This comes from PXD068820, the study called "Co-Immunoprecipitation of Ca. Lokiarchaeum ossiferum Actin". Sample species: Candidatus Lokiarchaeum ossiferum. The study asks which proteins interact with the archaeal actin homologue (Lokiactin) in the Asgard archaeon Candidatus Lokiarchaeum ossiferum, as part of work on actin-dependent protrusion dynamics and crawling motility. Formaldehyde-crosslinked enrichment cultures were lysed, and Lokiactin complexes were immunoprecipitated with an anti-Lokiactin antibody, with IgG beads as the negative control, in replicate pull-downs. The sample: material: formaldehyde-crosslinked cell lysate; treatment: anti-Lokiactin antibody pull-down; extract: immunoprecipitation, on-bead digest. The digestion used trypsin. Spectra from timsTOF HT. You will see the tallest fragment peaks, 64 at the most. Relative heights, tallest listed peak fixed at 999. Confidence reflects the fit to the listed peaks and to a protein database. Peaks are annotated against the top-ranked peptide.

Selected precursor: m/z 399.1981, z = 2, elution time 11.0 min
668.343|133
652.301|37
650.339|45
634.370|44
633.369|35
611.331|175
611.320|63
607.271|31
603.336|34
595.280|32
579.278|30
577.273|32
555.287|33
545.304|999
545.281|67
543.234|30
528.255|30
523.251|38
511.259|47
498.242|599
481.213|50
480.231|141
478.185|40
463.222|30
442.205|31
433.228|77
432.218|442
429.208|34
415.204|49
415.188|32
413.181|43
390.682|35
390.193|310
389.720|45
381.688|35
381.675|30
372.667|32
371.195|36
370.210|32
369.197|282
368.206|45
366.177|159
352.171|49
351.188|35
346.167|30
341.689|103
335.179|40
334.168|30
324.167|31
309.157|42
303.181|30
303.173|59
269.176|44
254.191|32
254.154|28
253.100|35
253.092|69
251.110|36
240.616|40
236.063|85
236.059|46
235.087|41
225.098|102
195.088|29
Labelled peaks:
y(4)-H2O²⁺	240.616
y(3)-H2O	351.188
y(3)-NH3	352.171
y(3)	369.197
parent-H2O²⁺	390.193
parent-NH3²⁺	390.682
y(4)-H2O	480.231
y(4)-NH3	481.213
y(4)	498.242
y(5)	611.331
y(6)-H2O	650.339
y(6)	668.343
Putative peptide: EGIEGHR
Posterior probability: 0.95
Alternatives: none found
Precursor mass error: -1.4 ppm
Backbone bonds with an ion: 4 of 6
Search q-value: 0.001
Organism: Candidatus Lokiarchaeum
Neutral mass: 796.382 Da
Order not shown by the fragments: G5-R7